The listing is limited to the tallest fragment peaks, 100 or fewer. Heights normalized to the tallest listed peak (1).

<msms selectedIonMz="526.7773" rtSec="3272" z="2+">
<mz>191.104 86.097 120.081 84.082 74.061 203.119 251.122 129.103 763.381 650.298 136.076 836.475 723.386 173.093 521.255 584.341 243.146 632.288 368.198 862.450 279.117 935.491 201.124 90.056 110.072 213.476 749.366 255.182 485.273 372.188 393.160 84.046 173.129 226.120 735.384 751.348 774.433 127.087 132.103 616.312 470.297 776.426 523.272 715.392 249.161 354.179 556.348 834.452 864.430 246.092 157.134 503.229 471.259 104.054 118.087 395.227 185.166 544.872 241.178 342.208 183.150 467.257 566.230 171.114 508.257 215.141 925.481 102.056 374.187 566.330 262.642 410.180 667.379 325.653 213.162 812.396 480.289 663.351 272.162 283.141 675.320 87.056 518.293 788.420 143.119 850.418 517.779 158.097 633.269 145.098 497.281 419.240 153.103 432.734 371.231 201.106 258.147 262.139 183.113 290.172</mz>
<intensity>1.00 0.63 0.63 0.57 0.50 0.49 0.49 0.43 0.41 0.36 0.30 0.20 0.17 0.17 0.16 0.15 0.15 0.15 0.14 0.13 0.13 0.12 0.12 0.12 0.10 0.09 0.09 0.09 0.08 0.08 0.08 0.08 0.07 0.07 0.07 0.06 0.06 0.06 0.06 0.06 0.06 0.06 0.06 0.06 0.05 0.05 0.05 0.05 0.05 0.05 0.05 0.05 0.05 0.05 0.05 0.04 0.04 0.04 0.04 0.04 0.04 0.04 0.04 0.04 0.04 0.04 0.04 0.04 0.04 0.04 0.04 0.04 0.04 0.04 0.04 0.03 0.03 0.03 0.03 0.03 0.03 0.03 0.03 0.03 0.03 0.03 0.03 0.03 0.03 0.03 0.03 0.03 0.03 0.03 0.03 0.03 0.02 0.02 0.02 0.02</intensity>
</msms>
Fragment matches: y2 = 191.10; imm L/I = 86.10; imm F = 120.08; imm K-17 = 84.08; imm T = 74.06; a2 = 251.12; b6 = 763.38; b5 = 650.30; y2-18 = 173.09; b4 = 521.26; internal-NK = 243.15; b5-18 = 632.29; b7 = 862.45; b2 = 279.12; internal-VT = 201.12; y1 = 90.06; internal-NKEI = 485.27; internal-NKE = 372.19; b3 = 393.16; imm E-18 = 84.05; internal-VT-28 = 173.13; a6 = 735.38; y7 = 774.43; internal-KEIV = 470.30; internal-NKE-18 = 354.18; a7 = 834.45; internal-MN = 246.09; internal-MNKE = 503.23; imm M = 104.05; internal-IV-28 = 185.17; imm E = 102.06; internal-MNK = 374.19; b5^2+ = 325.65; internal-IV = 213.16; y3-18 = 272.16; imm N = 87.06; precursor-18^2+ = 517.78; b5-17 = 633.27; internal-KEI = 371.23; internal-KE = 258.15; internal-VT-18 = 183.11; y3 = 290.17
Hits:
  FMNKEIVTA (confidence 99%)
PTMs: none | Elemental formula: C47H77N11O14S | Bond coverage: 7 of 8 | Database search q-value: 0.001 | Protein: tRNA (cytosine(72)-C(5))-methyltransferase NSUN6 (NSUN6, Q8TEA1) | Position in protein: 21-29 | Taxon: Homo sapiens | Measured neutral mass: 1051.540 Da | Order taken from the database: F1-M2

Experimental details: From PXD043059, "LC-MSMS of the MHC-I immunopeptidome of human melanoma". The sample comes from Homo sapiens. Sample details: extract: MHC class I immunoprecipitated peptides. No protease was used to prepare these peptides. Analysis was carried out on orbitrap.